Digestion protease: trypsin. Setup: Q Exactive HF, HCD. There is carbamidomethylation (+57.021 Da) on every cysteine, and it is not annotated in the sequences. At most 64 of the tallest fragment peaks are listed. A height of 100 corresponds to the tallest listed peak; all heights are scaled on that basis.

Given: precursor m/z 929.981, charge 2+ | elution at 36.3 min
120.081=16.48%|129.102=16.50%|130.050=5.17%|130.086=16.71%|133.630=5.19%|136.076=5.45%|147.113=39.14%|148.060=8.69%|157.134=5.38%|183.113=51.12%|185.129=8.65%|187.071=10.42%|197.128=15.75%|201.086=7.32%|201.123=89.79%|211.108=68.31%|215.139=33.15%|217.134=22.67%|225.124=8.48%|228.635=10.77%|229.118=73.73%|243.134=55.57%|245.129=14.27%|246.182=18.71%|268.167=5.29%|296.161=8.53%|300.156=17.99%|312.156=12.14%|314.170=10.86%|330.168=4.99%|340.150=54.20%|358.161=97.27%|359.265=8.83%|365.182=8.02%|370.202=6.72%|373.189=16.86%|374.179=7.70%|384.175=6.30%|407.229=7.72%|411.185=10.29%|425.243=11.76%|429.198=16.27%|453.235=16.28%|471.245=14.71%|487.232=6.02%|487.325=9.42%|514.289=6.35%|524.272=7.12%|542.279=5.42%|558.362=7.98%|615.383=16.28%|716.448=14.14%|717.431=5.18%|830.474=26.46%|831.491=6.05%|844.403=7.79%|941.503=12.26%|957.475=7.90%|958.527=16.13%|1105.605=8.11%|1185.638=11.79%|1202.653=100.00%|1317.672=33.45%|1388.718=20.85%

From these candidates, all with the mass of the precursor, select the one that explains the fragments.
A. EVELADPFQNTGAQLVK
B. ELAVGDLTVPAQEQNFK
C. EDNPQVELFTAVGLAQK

A, i.e. EVELADPFQNTGAQLVK.

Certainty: high
Matched peaks: y11 at 1202.653, b3 at 358.161, a2 at 201.123, b2 at 229.118, b2-H2O at 211.108, int(EL) at 243.134, b3-H2O at 340.150, y1 at 147.113, y12 at 1317.672, int(EL-CO) at 215.139, y8 at 830.474, int(PF-CO) at 217.134, y13 at 1388.718, y2 at 246.182, int(LAD) at 300.156, int(PFQ) at 373.189, y1-NH3 at 130.086, y1-H2O at 129.102, F immonium at 120.081, b4-H2O at 453.235, y6 at 615.383, int(ELAD) at 429.198, y9 at 958.527, b4 at 471.245, int(PF) at 245.129, y9-NH3 at 941.503, int(ELA) at 314.170, int(AD) at 187.071, y4 at 487.325, y3 at 359.265, int(LA) at 185.129, int(ELA-H2O) at 296.161, int(EL-H2O) at 225.124, y10 at 1105.605, y5 at 558.362, y8-NH3(2+) at 407.229, b5-H2O at 524.272, a5 at 514.289, int(PFQN) at 487.232, b5 at 542.279, int(LA-CO) at 157.134, a3 at 330.168